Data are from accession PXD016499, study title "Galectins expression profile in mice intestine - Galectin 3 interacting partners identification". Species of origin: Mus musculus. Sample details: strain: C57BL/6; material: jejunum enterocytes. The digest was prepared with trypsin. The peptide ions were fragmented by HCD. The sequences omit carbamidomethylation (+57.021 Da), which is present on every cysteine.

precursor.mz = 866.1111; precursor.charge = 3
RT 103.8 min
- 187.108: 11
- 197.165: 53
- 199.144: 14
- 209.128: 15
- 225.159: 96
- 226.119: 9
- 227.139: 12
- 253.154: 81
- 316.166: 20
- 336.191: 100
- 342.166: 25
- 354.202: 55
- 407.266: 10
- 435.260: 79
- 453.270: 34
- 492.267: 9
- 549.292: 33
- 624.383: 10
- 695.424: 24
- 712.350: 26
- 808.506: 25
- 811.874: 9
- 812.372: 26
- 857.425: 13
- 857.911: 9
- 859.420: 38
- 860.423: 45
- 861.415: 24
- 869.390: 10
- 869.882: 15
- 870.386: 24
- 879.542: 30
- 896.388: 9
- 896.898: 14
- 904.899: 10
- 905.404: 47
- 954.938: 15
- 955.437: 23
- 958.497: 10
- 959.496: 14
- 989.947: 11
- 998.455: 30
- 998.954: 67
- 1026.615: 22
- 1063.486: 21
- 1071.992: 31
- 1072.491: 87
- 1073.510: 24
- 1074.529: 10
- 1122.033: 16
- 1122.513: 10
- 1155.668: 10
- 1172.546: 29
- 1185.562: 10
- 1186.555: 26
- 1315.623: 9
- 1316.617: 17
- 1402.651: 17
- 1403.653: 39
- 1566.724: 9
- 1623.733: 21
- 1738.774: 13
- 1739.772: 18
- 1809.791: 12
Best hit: (ac)-LADVDKDGLLDDEEFALANHLIK
Confidence: 35%
Other contenders: another sequence or form - 65%
Precursor neutral mass: 2595.311 Da
Assigned peaks: 199.144 [a2]; 209.128 [b2-18]; 227.139 [b2]; 342.166 [b3]; 624.383 [y5]; 695.424 [y6]; 808.506 [y7]; 879.542 [y8]; 1026.615 [y9]